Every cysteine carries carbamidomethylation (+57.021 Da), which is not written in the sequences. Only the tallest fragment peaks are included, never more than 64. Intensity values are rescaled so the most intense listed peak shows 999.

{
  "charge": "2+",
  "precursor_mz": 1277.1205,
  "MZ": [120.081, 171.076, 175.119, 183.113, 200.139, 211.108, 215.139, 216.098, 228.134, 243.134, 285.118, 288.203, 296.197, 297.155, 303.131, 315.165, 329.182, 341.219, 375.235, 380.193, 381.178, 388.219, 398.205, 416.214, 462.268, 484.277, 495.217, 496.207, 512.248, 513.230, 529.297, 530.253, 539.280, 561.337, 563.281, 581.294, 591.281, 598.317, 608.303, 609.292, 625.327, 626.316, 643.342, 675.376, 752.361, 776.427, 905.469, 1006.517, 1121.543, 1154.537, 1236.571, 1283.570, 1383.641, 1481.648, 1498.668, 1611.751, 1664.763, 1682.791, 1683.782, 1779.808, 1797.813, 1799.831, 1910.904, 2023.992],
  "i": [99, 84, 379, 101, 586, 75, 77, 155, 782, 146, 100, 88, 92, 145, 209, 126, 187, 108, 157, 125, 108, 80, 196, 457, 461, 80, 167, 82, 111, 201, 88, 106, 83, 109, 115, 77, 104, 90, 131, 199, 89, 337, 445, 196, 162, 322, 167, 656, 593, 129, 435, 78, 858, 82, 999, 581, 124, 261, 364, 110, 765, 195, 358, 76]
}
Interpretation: NLSTNLIDALDFDDTETNVSSLR
Est. probability: 99%
Modifications: none | Elemental formula: C107H173N29O43 | Theoretical neutral mass: 2552.2242 Da | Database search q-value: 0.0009 | Neutral mass: 2552.226 Da | Order not fixed by the main ion series: N1-L2
Fragment assignments:
m/z 120.081: imm. F
m/z 175.119: y(1)
m/z 200.139: a(2)
m/z 211.108: b(2)-NH3
m/z 216.098: internal TN
m/z 228.134: b(2)
m/z 285.118: internal STN-H2O
m/z 288.203: y(2)
m/z 297.155: b(3)-H2O
m/z 303.131: internal STN
m/z 315.165: b(3)
m/z 329.182: internal TNL
m/z 341.219: internal NLI
m/z 375.235: y(3)
m/z 388.219: a(4)
m/z 398.205: b(4)-H2O
m/z 416.214: b(4)
m/z 462.268: y(4)
m/z 512.248: b(5)-H2O
m/z 513.230: b(5)-NH3
m/z 530.253: b(5)
m/z 561.337: y(5)
m/z 625.327: b(6)-H2O
m/z 626.316: b(6)-NH3
m/z 643.342: b(6)
m/z 675.376: y(6)
m/z 776.427: y(7)
m/z 905.469: y(8)
m/z 1006.517: y(9)
m/z 1121.543: y(10)
m/z 1236.571: y(11)
m/z 1383.641: y(12)
m/z 1481.648: y(13)-NH3
m/z 1498.668: y(13)
m/z 1611.751: y(14)
m/z 1664.763: y(15)-H2O
m/z 1682.791: y(15)
m/z 1683.782: y(15) isotope
m/z 1779.808: y(16)-H2O
m/z 1797.813: y(16)
m/z 1910.904: y(17)
m/z 2023.992: y(18)

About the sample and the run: Organisms in this study: Spodoptera frugiperda and Trichoplusia ni. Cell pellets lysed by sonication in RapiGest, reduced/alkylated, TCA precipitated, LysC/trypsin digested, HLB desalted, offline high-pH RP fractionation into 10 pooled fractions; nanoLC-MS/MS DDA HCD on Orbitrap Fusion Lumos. Experimental condition: strain: Sf21; material: cells; extract: tryptic peptides, high pH reversed-phase prefractionated; method: MaxQuant Andromeda peak list, HCD FTMS. Protein cleavage by trypsin. The software merged each recognised isotope cluster into one peak at charge 1.